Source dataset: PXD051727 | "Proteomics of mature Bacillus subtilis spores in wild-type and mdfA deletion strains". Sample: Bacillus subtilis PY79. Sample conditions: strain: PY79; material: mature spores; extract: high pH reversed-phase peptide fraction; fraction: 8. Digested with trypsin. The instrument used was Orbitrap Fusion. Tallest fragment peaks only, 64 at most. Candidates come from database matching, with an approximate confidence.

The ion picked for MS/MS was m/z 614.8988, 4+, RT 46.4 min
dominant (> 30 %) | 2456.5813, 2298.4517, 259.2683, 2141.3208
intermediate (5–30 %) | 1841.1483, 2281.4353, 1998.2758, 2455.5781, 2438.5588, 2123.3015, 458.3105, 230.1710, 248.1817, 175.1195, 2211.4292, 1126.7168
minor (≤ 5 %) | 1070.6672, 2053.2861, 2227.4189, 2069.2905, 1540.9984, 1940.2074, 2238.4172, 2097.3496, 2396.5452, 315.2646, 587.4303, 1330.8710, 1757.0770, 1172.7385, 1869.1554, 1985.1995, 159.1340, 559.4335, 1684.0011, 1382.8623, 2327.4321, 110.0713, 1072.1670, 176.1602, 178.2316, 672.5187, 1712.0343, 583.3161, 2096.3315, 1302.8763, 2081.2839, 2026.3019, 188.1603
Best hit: (+229.16)-K(+229.16)ISEGK(+229.16)PVK(+229.16)DVLAR - good, 90%
Elemental formula: C100[13C]16H202N24[15N]4O28
Theoretical neutral mass: 2455.5662 Da
Precursor error: -0.0 ppm
Share of listed intensity explained: 32%
From protein: Alkaline phosphatase 4 (phoA, P19406)
Fragment matches:
175.1195 y1
458.3105 y4
1126.7168 y8
1540.9984 y10
1757.0770 y12
587.4303 b1
1330.8710 b6
2211.4292 b12
559.4335 a1
672.5187 a2
1302.8763 a6
2456.5813 precursor
230.1710 cleaved tag